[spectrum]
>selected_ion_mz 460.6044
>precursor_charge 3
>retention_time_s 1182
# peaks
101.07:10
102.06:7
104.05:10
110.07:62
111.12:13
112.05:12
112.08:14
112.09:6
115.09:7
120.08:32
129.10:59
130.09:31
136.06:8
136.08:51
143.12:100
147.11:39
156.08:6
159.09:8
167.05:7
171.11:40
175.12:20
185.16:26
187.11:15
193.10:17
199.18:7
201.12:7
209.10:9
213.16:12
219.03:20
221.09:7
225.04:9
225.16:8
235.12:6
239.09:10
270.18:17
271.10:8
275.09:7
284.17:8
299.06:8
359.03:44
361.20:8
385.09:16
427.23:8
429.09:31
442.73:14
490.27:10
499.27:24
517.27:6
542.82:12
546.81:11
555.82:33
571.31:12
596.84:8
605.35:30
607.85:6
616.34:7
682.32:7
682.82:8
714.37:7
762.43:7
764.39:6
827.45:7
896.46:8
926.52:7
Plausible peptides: {"GLVLIDRSELHK": 0.99}
PTMs: none
Formula: C61H106N18O18
Calculated monoisotopic mass: 1378.7932 Da
Precursor mass error: -1.4 ppm
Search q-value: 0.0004
From protein: Large ribosomal subunit protein uL2 (rplB, B8H4D7)
What each peak is: 102.06 = imm(E) | 110.07 = imm(H) | 112.09 = imm(R-NH3) | 129.10 = y1-H2O | 130.09 = y1-NH3 | 143.12 = a2 | 147.11 = y1 | 171.11 = b2 | 270.18 = b3 | 284.17 = y2 | 442.73 = y7^2+ | 490.27 = y8-H2O^2+ | 499.27 = y8^2+ | 546.81 = y9-H2O^2+ | 555.82 = y9^2+ | 605.35 = y10^2+

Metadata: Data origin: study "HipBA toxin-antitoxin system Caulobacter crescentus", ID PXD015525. The sample analysed here came from Caulobacter vibrioides NA1000. Sample conditions: strain: NA1000; material: cells; genotype: wild type; time: exponential phase; medium: PYE; extract: SCX fraction, IMAC phosphopeptide enrichment. Peptides were generated by digestion with trypsin. Tandem mass spectra were obtained on Q Exactive by means of HCD fragmentation.